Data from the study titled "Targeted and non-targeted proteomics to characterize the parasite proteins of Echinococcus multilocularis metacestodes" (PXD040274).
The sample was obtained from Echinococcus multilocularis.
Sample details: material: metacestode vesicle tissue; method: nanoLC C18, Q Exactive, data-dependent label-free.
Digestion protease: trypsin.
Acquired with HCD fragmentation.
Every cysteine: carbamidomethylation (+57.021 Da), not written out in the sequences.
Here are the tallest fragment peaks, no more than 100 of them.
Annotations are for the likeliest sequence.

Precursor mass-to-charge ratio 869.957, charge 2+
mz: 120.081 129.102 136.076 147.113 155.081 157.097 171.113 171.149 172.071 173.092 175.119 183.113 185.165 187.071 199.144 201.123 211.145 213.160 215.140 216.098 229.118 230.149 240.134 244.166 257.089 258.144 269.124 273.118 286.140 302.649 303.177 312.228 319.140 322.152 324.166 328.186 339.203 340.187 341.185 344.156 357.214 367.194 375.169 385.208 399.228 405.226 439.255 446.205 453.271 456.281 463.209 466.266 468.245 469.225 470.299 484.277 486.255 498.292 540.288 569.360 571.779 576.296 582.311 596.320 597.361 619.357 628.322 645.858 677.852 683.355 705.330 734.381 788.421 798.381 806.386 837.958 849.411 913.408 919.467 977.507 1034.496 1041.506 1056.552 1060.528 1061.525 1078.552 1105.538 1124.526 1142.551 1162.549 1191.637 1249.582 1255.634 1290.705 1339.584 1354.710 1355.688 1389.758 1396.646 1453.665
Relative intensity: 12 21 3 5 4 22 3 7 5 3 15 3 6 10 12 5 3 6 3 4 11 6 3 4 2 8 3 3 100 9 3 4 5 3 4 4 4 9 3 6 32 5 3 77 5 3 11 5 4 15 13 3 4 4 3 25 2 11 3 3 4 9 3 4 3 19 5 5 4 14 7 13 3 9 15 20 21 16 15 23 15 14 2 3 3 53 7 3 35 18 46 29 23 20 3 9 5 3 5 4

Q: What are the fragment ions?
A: 175.119: y1 | 322.152: y2 | 469.225: y3 | 582.311: y4 | 683.355: y5 | 798.381: y6 | 913.408: y7 | 1041.506: y8 | 1142.551: y9 | 571.779: y9++ | 1255.634: y10 | 628.322: y10++ | 1354.710: y11 | 677.852: y11++ | 157.097: b2 | 286.140: b3 | 385.208: b4 | 484.277: b5 | 597.361: b6 | 1056.552: b10 | 405.226: y3-CH4SO | 619.357: y5-CH4SO | 734.381: y6-CH4SO | 849.411: y7-CH4SO | 977.507: y8-CH4SO | 1078.552: y9-CH4SO | 1191.637: y10-CH4SO | 596.320: y10-CH4SO++ | 1290.705: y11-CH4SO | 645.858: y11-CH4SO++ | 367.194: b4-H2O | 466.266: b5-H2O | 129.102: a2 | 258.144: a3 | 357.214: a4 | 456.281: a5 | 837.958: prec-CH4SO++ | 171.149: VV-CO internal | 185.165: VI-CO internal | 187.071: GE internal | 199.144: VV internal | 201.123: EV-CO internal | 213.160: VI internal | 215.140: IT internal | 229.118: EV internal | 230.149: TK internal | 312.228: VVI internal | 328.186: EVV internal | 120.081: immonium F

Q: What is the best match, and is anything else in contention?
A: {"VGEVVITKDDTLFM(+15.99)R": 0.99}

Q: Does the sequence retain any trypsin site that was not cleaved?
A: Number missed: 1, directly after K8.